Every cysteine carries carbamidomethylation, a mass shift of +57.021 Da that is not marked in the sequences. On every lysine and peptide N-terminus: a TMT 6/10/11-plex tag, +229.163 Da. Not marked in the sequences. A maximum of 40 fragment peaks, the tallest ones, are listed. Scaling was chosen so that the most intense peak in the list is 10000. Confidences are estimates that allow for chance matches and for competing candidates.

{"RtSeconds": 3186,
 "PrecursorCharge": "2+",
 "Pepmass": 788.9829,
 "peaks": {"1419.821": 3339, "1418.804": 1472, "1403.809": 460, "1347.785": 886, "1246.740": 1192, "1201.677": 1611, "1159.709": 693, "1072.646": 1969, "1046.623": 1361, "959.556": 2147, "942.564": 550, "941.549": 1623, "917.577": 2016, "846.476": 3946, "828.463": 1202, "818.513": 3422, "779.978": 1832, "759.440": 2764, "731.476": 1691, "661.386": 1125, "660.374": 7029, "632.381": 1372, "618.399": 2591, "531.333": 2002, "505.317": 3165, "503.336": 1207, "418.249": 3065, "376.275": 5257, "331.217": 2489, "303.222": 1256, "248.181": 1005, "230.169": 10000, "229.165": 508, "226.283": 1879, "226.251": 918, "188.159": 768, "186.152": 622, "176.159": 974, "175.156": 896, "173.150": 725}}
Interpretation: TSLEVSLLEK
Confidence: very strong
Not ruled out: nothing close
Modified residues: only the fixed ones; Elemental formula: C65[13C]8H127N13[15N]2O22; Theoretical neutral mass: 1575.9489 Da; Explained intensity: 81%; Bonds covered: 9 of 9; Taxon: Homo sapiens; Measured neutral mass: 1575.951 Da; Residues whose order the peaks leave open: none
Annotation:
m/z 376.275: y1
m/z 505.317: y2
m/z 618.399: y3
m/z 731.476: y4
m/z 818.513: y5
m/z 917.577: y6
m/z 1046.623: y7
m/z 1159.709: y8
m/z 1246.740: y9
m/z 331.217: b1
m/z 418.249: b2
m/z 531.333: b3
m/z 660.374: b4
m/z 759.440: b5
m/z 846.476: b6
m/z 959.556: b7
m/z 1072.646: b8
m/z 1201.677: b9
m/z 828.463: b6-H2O
m/z 941.549: b7-H2O
m/z 303.222: a1
m/z 503.336: a3
m/z 632.381: a4
m/z 779.978: precursor-H2O^2+
m/z 230.169: intact tag

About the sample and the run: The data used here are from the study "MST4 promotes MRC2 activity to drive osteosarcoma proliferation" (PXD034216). Species: Homo sapiens. Sample details: strain: SaOS-2; material: osteosarcoma cells; tmt mix: MST4 overexpression and empty vector control, three replicates each. Digest: trypsin. How were the spectra acquired? On Orbitrap Fusion, using HCD.